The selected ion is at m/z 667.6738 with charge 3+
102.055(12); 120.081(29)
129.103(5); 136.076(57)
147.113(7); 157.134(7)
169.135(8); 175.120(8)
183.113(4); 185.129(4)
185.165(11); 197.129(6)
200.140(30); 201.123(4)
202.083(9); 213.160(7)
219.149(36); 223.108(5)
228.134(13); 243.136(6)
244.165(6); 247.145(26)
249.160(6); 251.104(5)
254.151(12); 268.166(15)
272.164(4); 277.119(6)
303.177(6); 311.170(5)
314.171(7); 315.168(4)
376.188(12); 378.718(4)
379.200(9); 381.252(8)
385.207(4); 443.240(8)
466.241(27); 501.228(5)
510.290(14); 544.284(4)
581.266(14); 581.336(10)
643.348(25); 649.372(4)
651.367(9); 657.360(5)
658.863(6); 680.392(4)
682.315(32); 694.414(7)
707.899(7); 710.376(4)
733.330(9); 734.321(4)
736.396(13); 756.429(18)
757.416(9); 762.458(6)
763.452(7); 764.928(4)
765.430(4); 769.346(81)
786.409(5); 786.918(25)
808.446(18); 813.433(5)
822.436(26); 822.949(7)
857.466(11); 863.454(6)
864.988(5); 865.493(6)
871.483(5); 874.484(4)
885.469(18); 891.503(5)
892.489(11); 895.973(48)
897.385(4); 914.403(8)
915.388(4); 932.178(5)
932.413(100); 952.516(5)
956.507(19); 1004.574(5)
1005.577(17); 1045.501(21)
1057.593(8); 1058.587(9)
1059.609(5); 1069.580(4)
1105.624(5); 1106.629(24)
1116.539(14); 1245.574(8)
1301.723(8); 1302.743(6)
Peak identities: y7 = 932.413 | y6 = 769.346 | Y immonium = 136.076 | a2 = 219.149 | y5 = 682.315 | F immonium = 120.081 | y3 = 466.241 | b2 = 247.145 | b6 = 643.348 | y8 = 1045.501 | b9 = 956.507 | b7 = 756.429 | b8 = 885.469 | int(PVA) = 268.166 | int(PVALE) = 510.290 | y4 = 581.266 | y9 = 1116.539 | E immonium = 102.055 | b3 = 376.188 | y1 = 175.120 | y7-18 = 914.403 | int(PV-28) = 169.135 | y10 = 1245.574 | int(PVAL) = 381.252 | int(AL-28) = 157.134 | int(ALE) = 314.171 | int(LE) = 243.136 | int(FE) = 277.119 | int(PV) = 197.129 | y2 = 303.177 | int(YS-28) = 223.108 | int(YS) = 251.104 | int(ALEA) = 385.207 | int(AL) = 185.129 | y7-17 = 915.388 | b10 = 1069.580
Sequences that fit:
1) VFEPVALEAIYSTDYQR - 99%
Modified residues: none
Monoisotopic mass: 1999.9891 Da
Share of listed intensity explained: 55%
Backbone bonds with an ion: 13 of 16
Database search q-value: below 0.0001
Protein match: Phosphoglycerate mutase (Celly_2650, F0R9X2)
Protein positions: 72-88
Observed mass: 2000.000 Da

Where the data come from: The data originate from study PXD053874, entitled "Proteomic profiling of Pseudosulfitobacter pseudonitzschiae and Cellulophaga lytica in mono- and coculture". The study's record names Cellulophaga lytica and Pseudosulfitobacter pseudonitzschiae. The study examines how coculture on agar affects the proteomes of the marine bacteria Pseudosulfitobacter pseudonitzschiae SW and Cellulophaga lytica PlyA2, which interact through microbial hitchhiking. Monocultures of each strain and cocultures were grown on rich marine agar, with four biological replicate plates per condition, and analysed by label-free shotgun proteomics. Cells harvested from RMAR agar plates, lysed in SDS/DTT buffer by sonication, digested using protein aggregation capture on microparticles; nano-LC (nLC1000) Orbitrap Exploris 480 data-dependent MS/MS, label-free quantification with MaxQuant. The proteins were cleaved with trypsin. The mass spectrometer used was Orbitrap Exploris 480, with HCD as the fragmentation method.